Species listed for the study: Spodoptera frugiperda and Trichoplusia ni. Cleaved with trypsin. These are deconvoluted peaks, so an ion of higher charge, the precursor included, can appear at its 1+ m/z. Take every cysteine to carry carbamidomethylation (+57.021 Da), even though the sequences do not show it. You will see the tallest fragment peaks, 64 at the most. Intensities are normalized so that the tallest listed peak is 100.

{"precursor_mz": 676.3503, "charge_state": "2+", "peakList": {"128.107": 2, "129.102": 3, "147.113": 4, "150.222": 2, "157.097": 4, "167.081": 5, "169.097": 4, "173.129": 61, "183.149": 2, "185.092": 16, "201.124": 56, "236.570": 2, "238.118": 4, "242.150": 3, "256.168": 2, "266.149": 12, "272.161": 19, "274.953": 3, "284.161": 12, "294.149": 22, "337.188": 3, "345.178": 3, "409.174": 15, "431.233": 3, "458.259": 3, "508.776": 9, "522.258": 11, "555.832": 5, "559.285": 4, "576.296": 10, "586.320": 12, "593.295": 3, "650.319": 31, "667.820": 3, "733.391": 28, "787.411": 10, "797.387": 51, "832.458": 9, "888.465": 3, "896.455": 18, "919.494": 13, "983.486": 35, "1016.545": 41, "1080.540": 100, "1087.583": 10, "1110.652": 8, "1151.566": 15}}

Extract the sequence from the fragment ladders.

Precursor at m/z 676.3503 and 2+, hence neutral mass 1350.686 Da.

The y ions, taken from the C-terminus, build up from water plus a proton (19.018):
y1 147.113: +128.095 = K
y2 294.149: +147.036 = M(+15.99)
y3 409.174: +115.025 = D
y4 522.258: +113.084 = L/I
y5 593.295: +71.037 = A
y6 650.319: +57.024 = G
y7 797.387: +147.068 = F
y8 896.455: +99.068 = V
y9 983.486: +87.031 = S
y10 1080.540: +97.054 = P
y11 1151.566: +71.026 = A
What remains between the final y ion and the whole peptide (MH+)? 200.13 = possibly L/I + S, or T + V

b series, N-terminal residue first, counted from a proton (1.007):
b2 201.124: +200.117 = possibly L/I + S, or T + V
b3 272.161: +71.037 = A

Partial sequence: [gap 200.117]APSVFGALDM(ox)K. L = Leu or Ile.

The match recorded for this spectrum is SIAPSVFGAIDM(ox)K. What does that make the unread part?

200.117: SI, 200.116 by calculation
Total: 1350.685 Da calculated, 1350.686 Da from the precursor.

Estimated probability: 99%
Peak annotations:
* 147.113 = y1+
* 294.149 = y2+
* 409.174 = y3+
* 522.258 = y4+
* 593.295 = y5+
* 650.319 = y6+
* 797.387 = y7+
* 896.455 = y8+
* 983.486 = y9+
* 1080.540 = y10+
* 1151.566 = y11+
* 576.296 = y11++
* 201.124 = b2+
* 272.161 = b3+
* 129.102 = y1-H2O+
* 345.178 = y3-CH4SO+
* 458.259 = y4-CH4SO+
* 586.320 = y6-CH4SO+
* 733.391 = y7-CH4SO+
* 832.458 = y8-CH4SO+
* 919.494 = y9-CH4SO+
* 1016.545 = y10-CH4SO+
* 1087.583 = y11-CH4SO+
* 173.129 = a2+
* 157.097 = int PS-CO
* 167.081 = int PS-H2O
* 169.097 = int AP
* 185.092 = int PS
* 242.150 = int GAI
* 266.149 = int PSV-H2O
* 284.161 = int PSV
* 559.285 = int PSVFGA